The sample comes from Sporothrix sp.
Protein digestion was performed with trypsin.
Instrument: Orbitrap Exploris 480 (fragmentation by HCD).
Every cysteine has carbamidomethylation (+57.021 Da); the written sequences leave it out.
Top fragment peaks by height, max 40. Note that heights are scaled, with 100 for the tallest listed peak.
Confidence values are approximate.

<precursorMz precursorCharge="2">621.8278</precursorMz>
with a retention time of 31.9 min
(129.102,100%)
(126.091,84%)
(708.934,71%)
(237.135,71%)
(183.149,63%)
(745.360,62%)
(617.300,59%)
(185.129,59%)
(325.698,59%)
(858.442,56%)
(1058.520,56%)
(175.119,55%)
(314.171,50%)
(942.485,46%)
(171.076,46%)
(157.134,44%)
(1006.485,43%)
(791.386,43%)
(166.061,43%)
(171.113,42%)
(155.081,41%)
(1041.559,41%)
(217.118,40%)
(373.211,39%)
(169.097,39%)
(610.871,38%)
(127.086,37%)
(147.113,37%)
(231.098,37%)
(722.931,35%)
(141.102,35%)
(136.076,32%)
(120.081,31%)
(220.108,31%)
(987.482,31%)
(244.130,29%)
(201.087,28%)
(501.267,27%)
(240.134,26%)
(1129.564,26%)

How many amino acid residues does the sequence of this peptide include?
11 amino acid residues.

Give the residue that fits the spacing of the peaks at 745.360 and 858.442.
The gap amounts to 113.082; the matching residue is leucine or isoleucine (L/I) at residue mass 113.084.

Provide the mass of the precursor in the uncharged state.
From (m/z − 1.00728) × 2 we get 1241.641 Da.

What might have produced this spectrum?
LAAELQAQENR
Confidence: 99%

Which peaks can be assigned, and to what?
157.134 a2; 175.119 y1; 185.129 b2; 314.171 internal AEL; 617.300 y5; 745.360 y6; 858.442 y7; 987.482 y8; 1058.520 y9; 1129.564 y10

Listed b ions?
b2.

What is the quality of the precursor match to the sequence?
The deviation from the calculated m/z of 621.8255 is +3.7 ppm.

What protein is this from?
DM2 domain-containing protein (SEUCBS140593_006137, A0ABP0C4L4, Sporothrix eucalyptigena), residues 131 to 141 (shared; other genes: 1).

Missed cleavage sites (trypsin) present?
Count: 0.